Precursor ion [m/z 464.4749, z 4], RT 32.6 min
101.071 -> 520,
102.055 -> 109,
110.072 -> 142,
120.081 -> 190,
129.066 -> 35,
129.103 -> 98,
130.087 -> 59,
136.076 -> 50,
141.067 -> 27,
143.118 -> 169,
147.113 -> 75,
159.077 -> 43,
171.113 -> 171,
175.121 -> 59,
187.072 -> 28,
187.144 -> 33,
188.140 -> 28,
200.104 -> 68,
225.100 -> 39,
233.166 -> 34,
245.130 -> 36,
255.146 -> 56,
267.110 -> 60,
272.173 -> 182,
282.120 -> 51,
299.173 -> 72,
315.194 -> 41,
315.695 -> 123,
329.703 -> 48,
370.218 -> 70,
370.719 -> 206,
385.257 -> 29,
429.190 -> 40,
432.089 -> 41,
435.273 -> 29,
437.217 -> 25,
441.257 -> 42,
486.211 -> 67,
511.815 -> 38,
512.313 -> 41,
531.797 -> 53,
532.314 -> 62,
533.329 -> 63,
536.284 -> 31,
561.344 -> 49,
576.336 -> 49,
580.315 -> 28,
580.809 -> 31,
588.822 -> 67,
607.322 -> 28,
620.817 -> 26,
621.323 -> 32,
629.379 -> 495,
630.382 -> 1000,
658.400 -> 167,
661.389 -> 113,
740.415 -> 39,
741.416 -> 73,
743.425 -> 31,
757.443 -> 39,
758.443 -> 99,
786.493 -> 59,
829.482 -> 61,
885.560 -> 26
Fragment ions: 101.071 = imm(Q), 102.055 = imm(E), 110.072 = imm(H), 120.081 = imm(F), 136.076 = imm(Y), 175.121 = y1+, 225.100 = b2+, 282.120 = b3+, 429.190 = b4+, 435.273 = y3+, 486.211 = b5+, 588.822 = y9-CH4SO++, 620.817 = y9++, 621.323 = y9++ iso1, 743.425 = y6-CH4SO+
Hits: {"HSGFGENYRPQM[Oxidation]FIR": 0.90}
Explained intensity: 24%
Cleavages seen: 7 of 14
Source protein: Elongation factor Tu, mitochondrial (TUF1, P02992)
Taxon: Saccharomyces cerevisiae
Precursor neutral mass: 1853.870 Da

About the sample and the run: Taxon: Saccharomyces cerevisiae. Conditions of this sample: material: mitochondria; genotype: wild type; method: Orbitrap Exploris 480, DDA positive mode. Proteins were proteolysed with trypsin. Fragmentation: HCD.